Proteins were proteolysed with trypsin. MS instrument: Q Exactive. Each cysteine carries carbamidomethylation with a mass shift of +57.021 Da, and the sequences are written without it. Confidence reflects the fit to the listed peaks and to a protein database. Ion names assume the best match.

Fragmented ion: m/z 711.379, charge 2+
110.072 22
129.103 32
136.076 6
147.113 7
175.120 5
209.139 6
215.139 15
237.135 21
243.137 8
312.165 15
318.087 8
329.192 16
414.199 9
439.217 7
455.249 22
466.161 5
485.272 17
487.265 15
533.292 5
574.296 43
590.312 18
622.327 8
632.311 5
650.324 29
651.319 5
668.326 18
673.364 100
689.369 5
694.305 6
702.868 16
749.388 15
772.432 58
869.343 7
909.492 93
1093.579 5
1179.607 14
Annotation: y7 at 673.364 | y9 at 909.492 | y8 at 772.432 | y6 at 574.296 | b6 at 650.324 | y9(2+) at 455.249 | imm. H at 110.072 | int(VH) at 237.135 | y12(2+) at 590.312 | y3 at 329.192 | p-NH3(2+) at 702.868 | b7 at 749.388 | y3-NH3 at 312.165 | a2 at 215.139 | y5 at 487.265 | y12 at 1179.607 | b4 at 414.199 | b2 at 243.137 | int(VH-CO) at 209.139 | b11 at 1093.579 | b6-H2O at 632.311 | y1 at 175.120 | y11(2+) at 533.292
Likeliest peptide: LENGVHVVSGTPGR
Estimated probability: 0.99
PTMs: none | Calculated monoisotopic mass: 1420.7423 Da | Share of listed intensity explained: 81% | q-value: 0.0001 | From protein: RNA helicase (SHCRBa_008_B11_F_370, A0A059Q0W4) | Residues: 149-162